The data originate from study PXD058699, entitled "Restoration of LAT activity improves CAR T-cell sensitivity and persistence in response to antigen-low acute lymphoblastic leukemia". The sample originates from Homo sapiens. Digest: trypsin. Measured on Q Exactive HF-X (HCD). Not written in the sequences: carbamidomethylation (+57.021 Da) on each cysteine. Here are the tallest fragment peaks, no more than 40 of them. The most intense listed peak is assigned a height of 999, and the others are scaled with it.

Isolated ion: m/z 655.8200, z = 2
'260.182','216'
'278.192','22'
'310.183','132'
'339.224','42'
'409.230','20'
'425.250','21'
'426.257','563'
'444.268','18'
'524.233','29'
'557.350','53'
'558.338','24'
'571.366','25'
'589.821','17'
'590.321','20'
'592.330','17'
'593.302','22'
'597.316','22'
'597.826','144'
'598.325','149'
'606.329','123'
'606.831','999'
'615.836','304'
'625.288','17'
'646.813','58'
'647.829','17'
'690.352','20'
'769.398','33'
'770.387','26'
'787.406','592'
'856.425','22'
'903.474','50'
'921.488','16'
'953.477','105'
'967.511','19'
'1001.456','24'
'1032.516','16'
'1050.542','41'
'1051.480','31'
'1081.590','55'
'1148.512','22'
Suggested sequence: R[+6.0201]PPS[+79.9663]PPGPEER[+6.0201]
ID confidence: 0.99
Formula: C40[13C]12H84N17O20P
Calculated monoisotopic mass: 1309.6219 Da
Backbone bonds with an ion: 6 of 10
Protein match: Capping protein-inhibiting regulator of actin dynamics (CRACD, Q6ZU35)
Residues: 1014-1024
Species: Homo sapiens
Measured neutral mass: 1309.625 Da
Stretches of unproven order: P3-S4, G7-E9, E10-R11
Explained peaks:
b2: 260.182
y2: 310.183
b3-H2O: 339.224
b4-H3PO4: 426.257
b4: 524.233
y5: 593.302
parent-H3PO4²⁺: 606.831
parent-H2O²⁺: 646.813
y6: 690.352
y7-H2O: 769.398
y7-NH3: 770.387
y7: 787.406
y8-H3PO4: 856.425
b9-H3PO4: 903.474
y9-H3PO4: 953.477
b9: 1001.456
b10-H3PO4: 1032.516
y10-H3PO4: 1050.542
y10: 1148.512